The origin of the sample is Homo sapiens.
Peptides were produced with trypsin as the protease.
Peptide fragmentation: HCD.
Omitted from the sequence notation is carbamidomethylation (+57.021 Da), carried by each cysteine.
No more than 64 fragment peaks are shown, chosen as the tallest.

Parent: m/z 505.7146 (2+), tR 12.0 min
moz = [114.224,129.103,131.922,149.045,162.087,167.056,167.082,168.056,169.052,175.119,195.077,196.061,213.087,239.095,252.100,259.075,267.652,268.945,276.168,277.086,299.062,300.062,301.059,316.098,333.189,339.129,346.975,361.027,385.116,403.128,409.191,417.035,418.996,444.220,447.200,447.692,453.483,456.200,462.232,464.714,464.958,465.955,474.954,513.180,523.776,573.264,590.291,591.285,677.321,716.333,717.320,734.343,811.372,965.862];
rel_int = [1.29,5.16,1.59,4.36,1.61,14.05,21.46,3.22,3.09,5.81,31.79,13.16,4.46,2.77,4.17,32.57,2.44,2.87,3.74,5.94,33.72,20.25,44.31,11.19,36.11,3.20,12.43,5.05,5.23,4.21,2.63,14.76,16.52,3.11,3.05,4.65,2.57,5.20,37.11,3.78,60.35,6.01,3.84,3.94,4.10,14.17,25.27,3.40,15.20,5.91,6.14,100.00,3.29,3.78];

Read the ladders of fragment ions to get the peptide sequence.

Given a precursor m/z of 505.7146 and a charge of 2+, the neutral mass equals 1009.415 Da.

y ions read from the C-terminal end; the starting point is water plus a proton (19.018):
y1 175.119: +156.101 = R
y2 276.168: +101.049 = T
y3 333.189: +57.021 = G
y4 462.232: +129.043 = E
y5 590.291: +128.059 = Q
y6 677.321: +87.030 = S
y7 734.343: +57.022 = G
Spacing between the final y ion and MH+: 276.08 = perhaps E + M(+15.99) (order unknown)

Combined: [276.08]GSQEGTR. These steps give only the mass of each gap.

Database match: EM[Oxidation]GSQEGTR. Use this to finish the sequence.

276.08 = EM[Oxidation] (calculated 276.078)
Peptide mass: 1009.413 Da (calculated).

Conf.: confident, 99%
Annotation:
| m/z | ion |
|---|---|
| 175.119 | y1 |
| 276.168 | y2 |
| 333.189 | y3 |
| 462.232 | y4 |
| 590.291 | y5 |
| 677.321 | y6 |
| 734.343 | y7 |
| 277.086 | b2 |
| 444.220 | y4-18 |
| 573.264 | y5-17 |
| 716.333 | y7-18 |
| 717.320 | y7-17 |
| 213.087 | b2-64 |
| 259.075 | b2-18 |
| 316.098 | b3-18 |
| 403.128 | b4-18 |